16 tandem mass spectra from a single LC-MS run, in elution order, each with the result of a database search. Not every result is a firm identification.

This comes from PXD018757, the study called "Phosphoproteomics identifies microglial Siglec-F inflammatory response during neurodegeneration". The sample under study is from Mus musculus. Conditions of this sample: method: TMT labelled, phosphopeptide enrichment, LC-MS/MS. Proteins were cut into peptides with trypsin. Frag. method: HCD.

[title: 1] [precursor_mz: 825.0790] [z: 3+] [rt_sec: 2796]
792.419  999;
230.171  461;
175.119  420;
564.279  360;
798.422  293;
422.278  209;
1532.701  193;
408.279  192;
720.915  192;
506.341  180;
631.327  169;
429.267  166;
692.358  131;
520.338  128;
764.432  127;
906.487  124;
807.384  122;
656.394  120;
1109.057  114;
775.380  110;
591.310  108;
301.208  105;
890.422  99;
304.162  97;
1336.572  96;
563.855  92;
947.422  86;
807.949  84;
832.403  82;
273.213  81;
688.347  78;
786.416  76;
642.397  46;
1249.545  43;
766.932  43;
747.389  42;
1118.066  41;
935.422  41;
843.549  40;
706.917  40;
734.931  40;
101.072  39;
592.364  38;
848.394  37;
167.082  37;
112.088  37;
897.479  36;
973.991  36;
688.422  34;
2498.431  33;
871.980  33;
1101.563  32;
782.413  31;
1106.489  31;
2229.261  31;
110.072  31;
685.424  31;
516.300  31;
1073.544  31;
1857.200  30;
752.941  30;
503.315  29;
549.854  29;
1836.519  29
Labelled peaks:
precursor-H3PO4+++	792.419
tag ion	230.171
y1	175.119
y4	564.279
b4++	422.278
y14-H3PO4	1532.701
b10++	720.915
b2	429.267
b6++	520.338
b11++	764.432
b14-H3PO4++	906.487
b9++	656.394
b1	301.208
y2	304.162
y12-H3PO4	1336.572
b7++	563.855
b12++	807.949
a1	273.213
y11-H3PO4	1249.545
y8-H3PO4	935.422
b4	843.549
imm Q	101.072
b8++	592.364
y7-H3PO4	848.394
imm R-NH3	112.088
y16-H3PO4++	973.991
b13++	871.980
Candidate sequences:
  (tmt)-AQGK(tmt)PVSGQESSQS(ph)PYER: confident

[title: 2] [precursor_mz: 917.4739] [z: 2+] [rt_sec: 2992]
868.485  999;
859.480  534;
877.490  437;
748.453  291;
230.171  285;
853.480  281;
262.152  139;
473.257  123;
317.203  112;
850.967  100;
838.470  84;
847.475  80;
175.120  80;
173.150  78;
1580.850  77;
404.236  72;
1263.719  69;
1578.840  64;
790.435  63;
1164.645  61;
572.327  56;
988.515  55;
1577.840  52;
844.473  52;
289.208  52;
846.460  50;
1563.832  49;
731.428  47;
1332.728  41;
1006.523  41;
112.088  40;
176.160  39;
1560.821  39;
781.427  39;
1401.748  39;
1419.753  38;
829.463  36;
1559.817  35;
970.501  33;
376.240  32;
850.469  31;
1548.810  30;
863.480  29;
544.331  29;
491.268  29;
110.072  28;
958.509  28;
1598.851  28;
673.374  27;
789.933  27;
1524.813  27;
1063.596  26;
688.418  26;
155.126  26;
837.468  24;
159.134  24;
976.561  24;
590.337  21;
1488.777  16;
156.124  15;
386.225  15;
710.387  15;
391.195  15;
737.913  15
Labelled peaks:
precursor-H3PO4++	868.485
y4	748.453
tag ion	230.171
y2	262.152
b3-H3PO4	473.257
b1	317.203
y1	175.120
b2	404.236
y9	1263.719
y8	1164.645
b4-H3PO4	572.327
b8-H3PO4	988.515
a1	289.208
y5-NH3	846.460
y4-NH3	731.428
y10-H3PO4	1332.728
imm R-NH3	112.088
b11-H3PO4++	781.427
a2	376.240
y5	863.480
b5-H3PO4	673.374
y7	1063.596
y6	976.561
b2-H2O	386.225
y11-H3PO4++	710.387
y3	391.195
b10-H3PO4++	737.913
Candidate sequences:
  (tmt)-SSS(ph)VTSIDK(tmt)ESR: probable
  (tmt)-SSSVT(ph)SIDK(tmt)ESR: unlikely

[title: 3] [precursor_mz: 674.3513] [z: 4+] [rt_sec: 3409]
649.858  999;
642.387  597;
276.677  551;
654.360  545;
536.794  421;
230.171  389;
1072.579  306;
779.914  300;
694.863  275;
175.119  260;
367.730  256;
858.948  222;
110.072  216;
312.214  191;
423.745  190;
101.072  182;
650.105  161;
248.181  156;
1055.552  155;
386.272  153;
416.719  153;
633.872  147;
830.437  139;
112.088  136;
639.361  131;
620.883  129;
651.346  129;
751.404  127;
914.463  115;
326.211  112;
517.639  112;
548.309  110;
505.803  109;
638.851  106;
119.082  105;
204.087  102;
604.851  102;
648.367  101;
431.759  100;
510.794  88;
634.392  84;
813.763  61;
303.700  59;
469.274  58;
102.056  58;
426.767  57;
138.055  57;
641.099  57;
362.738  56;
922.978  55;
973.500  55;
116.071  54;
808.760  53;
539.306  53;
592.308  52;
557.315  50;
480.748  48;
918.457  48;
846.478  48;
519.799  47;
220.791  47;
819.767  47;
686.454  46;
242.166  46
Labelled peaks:
precursor-H3PO4++++	649.858
b3-H3PO4++	276.677
y7++	536.794
tag ion	230.171
y7	1072.579
y12++	779.914
y10++	694.863
y1	175.119
y14++	858.948
y5++	423.745
imm Q	101.072
precursor-H3PO4++++ iso1	650.105
y7-NH3	1055.552
b1	386.272
b5-H2O++	416.719
y13++	830.437
imm R-NH3	112.088
y9++	651.346
y11++	751.404
y15-NH3++	914.463
b4-H3PO4++	326.211
b9-H3PO4++	548.309
b10-H3PO4++	604.851
b11-H3PO4++	648.367
b7-H3PO4++	469.274
imm E	102.056
y15++	922.978
y16++	973.500
y8-NH3++	592.308
b6-H2O++	480.748
y5	846.478
b8-H3PO4++	519.799
y4	686.454
b2++	242.166
Candidate sequences:
  (tmt)-RPS(ph)VTQGTGLSTQPEC(cam)GPK(tmt)R: confident

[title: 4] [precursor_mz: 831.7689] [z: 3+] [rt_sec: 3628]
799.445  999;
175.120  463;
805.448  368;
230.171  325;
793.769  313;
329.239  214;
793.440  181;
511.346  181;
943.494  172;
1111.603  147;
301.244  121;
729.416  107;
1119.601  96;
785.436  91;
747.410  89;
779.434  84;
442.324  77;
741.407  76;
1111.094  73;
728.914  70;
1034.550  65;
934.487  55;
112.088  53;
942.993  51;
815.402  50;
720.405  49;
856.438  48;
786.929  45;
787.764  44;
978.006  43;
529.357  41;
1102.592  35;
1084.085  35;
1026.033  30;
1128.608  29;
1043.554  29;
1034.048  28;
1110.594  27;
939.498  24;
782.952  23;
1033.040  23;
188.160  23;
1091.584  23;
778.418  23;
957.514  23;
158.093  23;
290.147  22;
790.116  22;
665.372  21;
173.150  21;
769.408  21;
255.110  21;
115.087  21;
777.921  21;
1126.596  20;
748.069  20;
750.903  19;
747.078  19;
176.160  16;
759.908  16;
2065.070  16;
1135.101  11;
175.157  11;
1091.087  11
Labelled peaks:
y1	175.120
tag ion	230.171
b1	329.239
b3-H3PO4	511.346
a1	301.244
y10++ iso1	729.416
b2	442.324
y10++	728.914
y16-H3PO4++ iso1	1034.550
y14-NH3++	934.487
imm R-NH3	112.088
y14++	942.993
y7	815.402
y10-NH3++	720.405
y16-H3PO4++	1034.048
b7-H3PO4	939.498
y11-NH3++ iso1	778.418
y1-NH3	158.093
y2	290.147
y11-NH3++	777.921
Candidate sequences:
  (tmt)-VIS(ph)PSEDRK(tmt)QPSNNLDR: likely
  (tmt)-VISPS(ph)EDRK(tmt)QPSNNLDR: unlikely

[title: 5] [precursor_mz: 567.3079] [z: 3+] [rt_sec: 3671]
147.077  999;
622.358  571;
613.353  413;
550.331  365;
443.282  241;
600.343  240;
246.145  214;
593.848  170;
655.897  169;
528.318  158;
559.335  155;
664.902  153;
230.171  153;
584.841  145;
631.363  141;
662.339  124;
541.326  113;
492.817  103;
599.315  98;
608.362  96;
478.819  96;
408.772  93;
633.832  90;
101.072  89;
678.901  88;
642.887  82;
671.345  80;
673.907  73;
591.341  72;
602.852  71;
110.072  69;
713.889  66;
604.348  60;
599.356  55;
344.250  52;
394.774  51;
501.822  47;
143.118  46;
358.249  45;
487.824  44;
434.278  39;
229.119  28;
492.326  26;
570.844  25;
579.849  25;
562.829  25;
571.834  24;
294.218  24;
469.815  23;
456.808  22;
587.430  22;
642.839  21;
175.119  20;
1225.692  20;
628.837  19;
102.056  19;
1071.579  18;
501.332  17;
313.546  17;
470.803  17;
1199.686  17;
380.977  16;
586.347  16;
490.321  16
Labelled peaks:
y1	147.077
b8-H3PO4++	622.358
b6-H3PO4++	550.331
b4-H3PO4++	443.282
y2	246.145
b7-H3PO4++	593.848
tag ion	230.171
b8-H2O++	662.339
b5-H3PO4++	492.817
b6++	599.315
b3++	408.772
b7-H2O++	633.832
imm Q	101.072
b9-H3PO4++	678.901
b8++	671.345
b2++	358.249
y2-NH3	229.119
b1++	294.218
b1	587.430
b7++	642.839
Candidate sequences:
  (tmt)-K(tmt)QTS(ph)VDSGIVQ: probable

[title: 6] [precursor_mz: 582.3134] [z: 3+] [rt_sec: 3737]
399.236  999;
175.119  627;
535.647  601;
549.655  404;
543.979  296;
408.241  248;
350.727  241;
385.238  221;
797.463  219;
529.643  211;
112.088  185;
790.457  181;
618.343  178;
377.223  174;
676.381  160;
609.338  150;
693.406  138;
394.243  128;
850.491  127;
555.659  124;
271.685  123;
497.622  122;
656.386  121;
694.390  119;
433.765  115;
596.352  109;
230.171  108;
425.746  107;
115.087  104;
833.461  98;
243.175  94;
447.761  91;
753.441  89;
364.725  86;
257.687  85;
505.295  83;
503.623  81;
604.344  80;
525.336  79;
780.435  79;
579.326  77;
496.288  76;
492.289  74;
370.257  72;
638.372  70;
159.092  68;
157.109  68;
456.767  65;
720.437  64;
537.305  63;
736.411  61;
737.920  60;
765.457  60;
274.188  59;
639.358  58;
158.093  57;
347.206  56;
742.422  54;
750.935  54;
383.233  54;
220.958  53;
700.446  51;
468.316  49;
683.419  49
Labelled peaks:
b5-H3PO4++	399.236
y1	175.119
precursor-H3PO4+++	549.655
b5-H3PO4	797.463
imm R-NH3	112.088
y6++	377.223
internal-PPPEVR	676.381
b9-H3PO4++	609.338
y7	850.491
b3++	271.685
y5	656.386
tag ion	230.171
y7++	425.746
y7-NH3	833.461
b2++	243.175
b6-H3PO4++	447.761
y6	753.441
b4++	364.725
b3-NH3	525.336
internal-PPEVR	579.326
b7-H3PO4++	496.288
y5-H2O	638.372
imm W	159.092
y1-H2O	157.109
y6-NH3	736.411
y5-NH3	639.358
y1-NH3	158.093
b2-NH3	468.316
Candidate sequences:
  (tmt)-VRGWS(ph)PPPEVRR: confident

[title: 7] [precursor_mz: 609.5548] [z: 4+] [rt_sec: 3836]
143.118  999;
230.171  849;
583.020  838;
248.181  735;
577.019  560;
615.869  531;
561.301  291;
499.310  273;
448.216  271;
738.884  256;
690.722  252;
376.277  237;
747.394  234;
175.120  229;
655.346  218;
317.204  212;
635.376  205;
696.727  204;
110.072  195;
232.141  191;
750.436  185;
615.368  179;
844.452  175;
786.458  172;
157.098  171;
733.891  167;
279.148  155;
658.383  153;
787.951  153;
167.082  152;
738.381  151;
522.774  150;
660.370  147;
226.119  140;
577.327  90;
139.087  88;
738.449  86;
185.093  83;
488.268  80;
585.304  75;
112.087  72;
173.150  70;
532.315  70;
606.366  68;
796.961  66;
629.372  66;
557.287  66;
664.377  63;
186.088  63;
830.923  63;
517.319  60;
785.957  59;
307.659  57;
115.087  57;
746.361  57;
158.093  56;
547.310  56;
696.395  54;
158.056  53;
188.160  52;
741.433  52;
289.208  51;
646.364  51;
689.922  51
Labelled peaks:
tag ion	230.171
y5	561.301
y4	448.216
y7	747.394
y1	175.120
b14-H3PO4++	655.346
b1	317.204
y2	232.141
y8	844.452
b11++	522.774
y6	660.370
b4	488.268
imm R-NH3	112.087
b5-H2O	557.287
internal-GGA	186.088
b8	746.361
y1-NH3	158.093
a1	289.208
Candidate sequences:
  (tmt)-SGGGSGGGAARPVS(ph)PSPSVLSEGR: likely
  (tmt)-SGGGSGGGAARPVSPS(ph)PSVLSEGR: unlikely
  (tmt)-SGGGS(ph)GGGAARPVSPSPSVLSEGR: unlikely

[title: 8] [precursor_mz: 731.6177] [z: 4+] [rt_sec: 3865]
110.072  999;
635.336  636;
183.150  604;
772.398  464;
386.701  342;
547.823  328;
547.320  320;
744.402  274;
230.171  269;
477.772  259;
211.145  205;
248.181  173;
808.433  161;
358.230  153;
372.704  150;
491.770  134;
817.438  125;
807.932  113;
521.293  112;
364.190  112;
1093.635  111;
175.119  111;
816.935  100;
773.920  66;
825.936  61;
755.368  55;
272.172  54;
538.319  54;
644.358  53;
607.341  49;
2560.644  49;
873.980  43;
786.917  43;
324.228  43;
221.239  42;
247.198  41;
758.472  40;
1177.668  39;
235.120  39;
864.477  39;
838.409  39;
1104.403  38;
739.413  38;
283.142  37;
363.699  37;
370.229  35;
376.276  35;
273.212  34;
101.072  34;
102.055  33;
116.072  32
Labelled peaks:
imm H	110.072
b3	635.336
internal-PI-CO	183.150
b4	772.398
b4++	386.701
y7++ iso1	547.823
y7++	547.320
a4	744.402
tag ion	230.171
internal-PI	211.145
b1	358.230
b6++	491.770
b2	521.293
y7	1093.635
y1	175.119
b4-NH3	755.368
y2	272.172
y7-H2O++	538.319
a3	607.341
internal-PIL	324.228
y4	758.472
internal-HP	235.120
imm Q	101.072
imm E	102.055
Candidate sequences:
  (tmt)-QYNHPILSS(ph)ATQT(ph)PTHEK(tmt)PR: unlikely
  (tmt)-QYNHPILSSAT(ph)QT(ph)PTHEK(tmt)PR: unlikely
  (tmt)-QYNHPILS(ph)SATQT(ph)PTHEK(tmt)PR: unlikely
  (tmt)-QYNHPILS(ph)S(ph)ATQTPTHEK(tmt)PR: unlikely

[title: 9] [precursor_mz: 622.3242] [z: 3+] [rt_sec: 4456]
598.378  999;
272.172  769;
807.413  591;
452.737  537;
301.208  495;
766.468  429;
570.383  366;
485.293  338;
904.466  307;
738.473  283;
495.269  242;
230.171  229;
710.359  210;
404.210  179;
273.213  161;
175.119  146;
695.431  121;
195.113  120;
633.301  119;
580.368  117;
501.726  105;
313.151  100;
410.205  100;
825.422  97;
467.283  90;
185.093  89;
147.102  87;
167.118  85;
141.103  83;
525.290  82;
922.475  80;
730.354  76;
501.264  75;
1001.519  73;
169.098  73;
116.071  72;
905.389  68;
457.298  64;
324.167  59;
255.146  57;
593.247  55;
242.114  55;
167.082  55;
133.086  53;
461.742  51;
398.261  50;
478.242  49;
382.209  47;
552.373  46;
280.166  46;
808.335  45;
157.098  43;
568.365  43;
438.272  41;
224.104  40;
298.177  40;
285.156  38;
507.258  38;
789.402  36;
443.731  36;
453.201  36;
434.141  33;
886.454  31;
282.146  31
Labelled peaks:
b4	598.378
y2	272.172
y9-H3PO4	807.413
y10-H3PO4++	452.737
b1	301.208
b6	766.468
a4	570.383
b3	485.293
y10-H3PO4	904.466
a6	738.473
y5-H3PO4	495.269
tag ion	230.171
y8-H3PO4	710.359
y9-H3PO4++	404.210
a1	273.213
y1	175.119
b5	695.431
internal-PP	195.113
b4-H2O	580.368
y10++	501.726
internal-PSGA	313.151
internal-PPSGA	410.205
b3-H2O	467.283
internal-PS	185.093
internal-PP-CO	167.118
internal-PA-CO	141.103
y11-H3PO4++	501.264
y11-H3PO4	1001.519
internal-PA	169.098
y9	905.389
a3	457.298
y2-NH3	255.146
y5	593.247
internal-PSG	242.114
internal-PS-H2O	167.082
b2	398.261
internal-PSL-H2O	280.166
y8	808.335
internal-PS-CO	157.098
internal-PSG-H2O	224.104
internal-PSL	298.177
internal-PPPSGA	507.258
y9++	453.201
internal-PPS	282.146
Candidate sequences:
  (tmt)-APSLPAPPPSGAPGS(ph)PR: confident

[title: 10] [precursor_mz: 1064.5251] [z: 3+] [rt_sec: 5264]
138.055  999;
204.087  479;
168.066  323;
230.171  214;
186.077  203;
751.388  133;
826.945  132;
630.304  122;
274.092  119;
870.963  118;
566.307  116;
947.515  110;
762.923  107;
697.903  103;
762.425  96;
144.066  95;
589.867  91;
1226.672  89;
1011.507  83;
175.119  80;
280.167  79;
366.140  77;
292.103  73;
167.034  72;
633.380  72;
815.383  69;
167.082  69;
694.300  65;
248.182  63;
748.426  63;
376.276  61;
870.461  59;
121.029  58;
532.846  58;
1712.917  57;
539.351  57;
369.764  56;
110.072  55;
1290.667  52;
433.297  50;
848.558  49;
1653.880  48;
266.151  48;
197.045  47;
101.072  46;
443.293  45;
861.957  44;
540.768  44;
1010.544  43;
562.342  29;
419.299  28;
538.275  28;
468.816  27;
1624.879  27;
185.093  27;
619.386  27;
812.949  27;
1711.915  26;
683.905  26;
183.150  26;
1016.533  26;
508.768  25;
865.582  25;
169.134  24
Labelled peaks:
tag ion	230.171
b13++	826.945
y6-CH4SO	630.304
b14++ iso1	870.963
b12++ iso1	762.923
b11++	697.903
b12++	762.425
b9++	589.867
y10-CH4SO	1011.507
y1	175.119
b10++	633.380
y8-CH4SO	815.383
y6	694.300
b14++	870.461
b8++	532.846
b3-NH3	539.351
b6++	433.297
b6-NH3	848.558
imm Q	101.072
b2	443.293
b14-NH3++	861.957
b7++	468.816
b6	865.582
Candidate sequences:
  (tmt)-GRIPIVAQNSEEESPLS(ph)PVGQPM(ox)GM(ox)AR: probable

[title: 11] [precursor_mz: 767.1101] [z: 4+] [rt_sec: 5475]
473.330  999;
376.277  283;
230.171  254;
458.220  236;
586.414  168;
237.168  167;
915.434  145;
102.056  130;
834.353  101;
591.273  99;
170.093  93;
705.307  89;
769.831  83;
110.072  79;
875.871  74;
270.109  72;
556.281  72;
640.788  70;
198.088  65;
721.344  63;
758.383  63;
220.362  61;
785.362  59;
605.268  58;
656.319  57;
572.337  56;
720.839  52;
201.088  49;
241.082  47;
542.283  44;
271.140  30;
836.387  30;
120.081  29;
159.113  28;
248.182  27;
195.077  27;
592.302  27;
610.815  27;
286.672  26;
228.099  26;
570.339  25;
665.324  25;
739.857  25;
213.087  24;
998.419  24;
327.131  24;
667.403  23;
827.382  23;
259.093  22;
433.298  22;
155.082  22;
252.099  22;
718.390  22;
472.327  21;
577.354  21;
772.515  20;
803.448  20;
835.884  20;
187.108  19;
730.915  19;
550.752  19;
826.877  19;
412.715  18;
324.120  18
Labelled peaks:
y2	473.330
y1	376.277
tag ion	230.171
b6-H3PO4++	458.220
y3	586.414
y2++	237.168
b6-H3PO4	915.434
imm E	102.056
b12++	834.353
b10++	705.307
b11++	769.831
b13-H3PO4++	875.871
b8-H3PO4++	556.281
b9++	640.788
b11-H3PO4++ iso1	721.344
b12-H3PO4++	785.362
b8++	605.268
b10-H3PO4++	656.319
b3	572.337
b11-H3PO4++	720.839
internal-AE	201.088
internal-EE-H2O	241.082
internal-SV-CO	159.113
b3++	286.672
b16-H3PO4++	998.419
internal-EE	259.093
y5	772.515
internal-SV	187.108
Candidate sequences:
  (tmt)-RADNC(cam)S(ph)PVAEEET(ph)TGSAESVLPK(tmt): possible
  (tmt)-RADNC(cam)S(ph)PVAEEETTGS(ph)AESVLPK(tmt): unlikely
  (tmt)-RADNC(cam)S(ph)PVAEEETT(ph)GSAESVLPK(tmt): unlikely

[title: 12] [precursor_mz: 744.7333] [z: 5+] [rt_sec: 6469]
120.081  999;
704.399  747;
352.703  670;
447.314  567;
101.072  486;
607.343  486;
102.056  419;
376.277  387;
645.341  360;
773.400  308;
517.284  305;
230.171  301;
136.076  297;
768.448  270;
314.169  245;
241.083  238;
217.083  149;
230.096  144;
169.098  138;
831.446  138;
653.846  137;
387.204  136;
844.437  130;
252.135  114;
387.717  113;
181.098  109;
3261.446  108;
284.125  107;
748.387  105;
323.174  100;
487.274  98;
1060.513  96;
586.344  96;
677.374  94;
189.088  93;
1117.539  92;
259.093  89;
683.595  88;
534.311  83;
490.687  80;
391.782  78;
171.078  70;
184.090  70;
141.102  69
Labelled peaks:
imm F	120.081
y4	704.399
y4++	352.703
y2	447.314
imm Q	101.072
y3	607.343
imm E	102.056
y1	376.277
b4	645.341
b5	773.400
b3	517.284
tag ion	230.171
imm Y	136.076
internal-EE-H2O	241.083
internal-SE	217.083
b6	844.437
b8	1060.513
internal-SE-CO	189.088
b9	1117.539
internal-EE	259.093
Candidate sequences:
  (tmt)-EGTQQASEGYFSQSQEEEFAQS(ph)EEPC(cam)AK(tmt): unlikely
  (tmt)-EGTQQASEGY(ph)FSQSQEEEFAQSEEPC(cam)AK(tmt): unlikely
  (tmt)-EGTQQASEGYFS(ph)QSQEEEFAQSEEPC(cam)AK(tmt): unlikely
  (tmt)-EGTQQASEGYFSQS(ph)QEEEFAQSEEPC(cam)AK(tmt): unlikely

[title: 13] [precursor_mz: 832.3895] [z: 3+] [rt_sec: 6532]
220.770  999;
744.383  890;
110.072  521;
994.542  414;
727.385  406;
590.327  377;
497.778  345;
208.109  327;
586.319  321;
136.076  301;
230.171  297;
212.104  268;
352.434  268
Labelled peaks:
b6	744.383
imm H	110.072
y9	994.542
y6	727.385
y5	590.327
y9++	497.778
b4	586.319
imm Y	136.076
tag ion	230.171
internal-PN	212.104
Candidate sequences:
  (tmt)-NGGQASSS(ph)PNYEGPLHSLQSR: likely
  (tmt)-NGGQASS(ph)SPNYEGPLHSLQSR: unlikely
  (tmt)-NGGQASSSPNY(ph)EGPLHSLQSR: unlikely

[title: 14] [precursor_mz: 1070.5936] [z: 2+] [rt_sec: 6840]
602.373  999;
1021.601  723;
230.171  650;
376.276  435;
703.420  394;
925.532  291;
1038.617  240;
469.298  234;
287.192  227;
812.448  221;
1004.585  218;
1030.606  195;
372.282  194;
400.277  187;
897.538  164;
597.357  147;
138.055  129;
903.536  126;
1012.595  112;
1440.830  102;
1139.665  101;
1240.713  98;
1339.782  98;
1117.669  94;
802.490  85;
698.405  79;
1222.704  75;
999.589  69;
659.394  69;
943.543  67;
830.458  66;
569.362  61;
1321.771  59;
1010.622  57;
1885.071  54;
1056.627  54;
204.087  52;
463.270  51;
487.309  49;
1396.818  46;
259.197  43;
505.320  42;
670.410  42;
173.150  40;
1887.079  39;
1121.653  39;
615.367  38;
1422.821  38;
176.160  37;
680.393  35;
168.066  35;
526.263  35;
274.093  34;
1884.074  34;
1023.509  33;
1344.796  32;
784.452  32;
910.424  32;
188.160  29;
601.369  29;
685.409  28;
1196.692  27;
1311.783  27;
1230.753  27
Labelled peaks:
y3	602.373
precursor-H3PO4++	1021.601
tag ion	230.171
y1	376.276
y4	703.420
b7-H3PO4	925.532
b8-H3PO4	1038.617
b3-H2O	469.298
b1	287.192
b6-H3PO4	812.448
y7	1004.585
a2	372.282
b2	400.277
b4-H2O	597.357
y6	903.536
b12-H3PO4	1440.830
b9-H3PO4	1139.665
b10-H3PO4	1240.713
b11-H3PO4	1339.782
y8	1117.669
y5	802.490
b5-H3PO4	698.405
b3	487.309
a1	259.197
y2	505.320
b4	615.367
b7	1023.509
y10	1344.796
b6	910.424
y4-H2O	685.409
y9	1230.753
Candidate sequences:
  (tmt)-GISQT(ph)NLITTVTPEK(tmt): likely
  (tmt)-GIS(ph)QTNLITTVTPEK(tmt): unlikely

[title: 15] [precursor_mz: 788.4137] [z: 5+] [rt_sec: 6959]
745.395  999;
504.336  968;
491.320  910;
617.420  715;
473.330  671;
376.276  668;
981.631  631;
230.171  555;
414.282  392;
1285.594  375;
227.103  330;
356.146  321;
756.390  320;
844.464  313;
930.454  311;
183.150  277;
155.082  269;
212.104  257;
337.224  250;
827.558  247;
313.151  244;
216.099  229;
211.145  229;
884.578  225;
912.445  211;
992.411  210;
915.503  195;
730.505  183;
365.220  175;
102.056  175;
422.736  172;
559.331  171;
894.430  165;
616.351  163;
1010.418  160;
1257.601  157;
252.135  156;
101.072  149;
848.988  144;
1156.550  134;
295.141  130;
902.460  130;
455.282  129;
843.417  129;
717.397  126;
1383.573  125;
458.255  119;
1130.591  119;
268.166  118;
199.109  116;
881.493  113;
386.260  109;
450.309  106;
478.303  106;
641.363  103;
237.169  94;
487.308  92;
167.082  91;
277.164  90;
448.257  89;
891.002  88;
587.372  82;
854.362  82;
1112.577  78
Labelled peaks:
b5	745.395
y2	473.330
y1	376.276
tag ion	230.171
b6	844.464
internal-PNT	313.151
b7	915.503
imm E	102.056
b3	559.331
b4	616.351
imm Q	101.072
internal-PNT-H2O	295.141
a5	717.397
b9	1130.591
y2++	237.169
y3	587.372
b9-H2O	1112.577
Candidate sequences:
  (tmt)-SLEGEVASQVPNTLNEVT(ph)PEK(tmt)LDM(ox)TNNPK(tmt): possible
  (tmt)-SLEGEVASQVPNTLNEVTPEK(tmt)LDM(ox)T(ph)NNPK(tmt): unlikely
  (tmt)-SLEGEVASQVPNT(ph)LNEVTPEK(tmt)LDM(ox)TNNPK(tmt): unlikely
  (tmt)-SLEGEVAS(ph)QVPNTLNEVTPEK(tmt)LDM(ox)TNNPK(tmt): unlikely

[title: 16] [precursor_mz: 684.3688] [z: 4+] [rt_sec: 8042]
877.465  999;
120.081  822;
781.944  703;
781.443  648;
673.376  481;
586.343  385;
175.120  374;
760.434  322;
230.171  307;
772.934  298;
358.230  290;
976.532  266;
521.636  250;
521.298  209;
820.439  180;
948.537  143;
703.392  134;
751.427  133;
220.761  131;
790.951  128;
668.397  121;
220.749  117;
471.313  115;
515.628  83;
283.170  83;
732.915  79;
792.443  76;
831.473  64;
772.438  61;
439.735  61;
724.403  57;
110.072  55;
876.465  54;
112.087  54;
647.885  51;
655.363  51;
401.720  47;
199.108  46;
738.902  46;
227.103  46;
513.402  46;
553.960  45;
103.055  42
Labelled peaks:
b6	877.465
imm F	120.081
y12-H3PO4++ iso1	781.944
y12-H3PO4++	781.443
b4	673.376
b3	586.343
y1	175.120
tag ion	230.171
b1	358.230
b7	976.532
b5	820.439
a7	948.537
y10-H3PO4++	668.397
b2	471.313
y4++	283.170
y11-H3PO4++	732.915
a5	792.443
imm H	110.072
imm R-NH3	112.087
b4-H2O	655.363
internal-PE-CO	199.108
internal-PE	227.103
y12+++	553.960
Candidate sequences:
  (tmt)-QIDSFGVVPESGSLK(tmt)S(ph)PHRR: possible
  (tmt)-QIDSFGVVPESGS(ph)LK(tmt)SPHRR: unlikely
  (tmt)-QIDSFGVVPES(ph)GSLK(tmt)SPHRR: unlikely